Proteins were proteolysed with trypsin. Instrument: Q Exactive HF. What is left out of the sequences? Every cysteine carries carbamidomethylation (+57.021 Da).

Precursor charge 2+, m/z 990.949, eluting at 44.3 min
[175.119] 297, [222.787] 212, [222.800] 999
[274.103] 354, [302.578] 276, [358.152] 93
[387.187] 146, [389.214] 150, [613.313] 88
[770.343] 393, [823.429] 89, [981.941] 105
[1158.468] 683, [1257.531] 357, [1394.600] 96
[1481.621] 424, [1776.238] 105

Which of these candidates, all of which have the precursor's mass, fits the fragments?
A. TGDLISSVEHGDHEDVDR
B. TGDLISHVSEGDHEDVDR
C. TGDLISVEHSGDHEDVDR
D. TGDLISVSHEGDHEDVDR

B. Ion matches (b and y): 7 for A, 10 for B, 7 for C and 7 for D.

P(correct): 0.99
Matched peaks: {"175.119": "y_1", "274.103": "b_3", "387.187": "b_4", "389.214": "y_3", "770.343": "y_6", "823.429": "b_8", "981.941": "parent-H2O++", "1158.468": "y_10", "1257.531": "y_11", "1394.600": "y_12", "1481.621": "y_13"}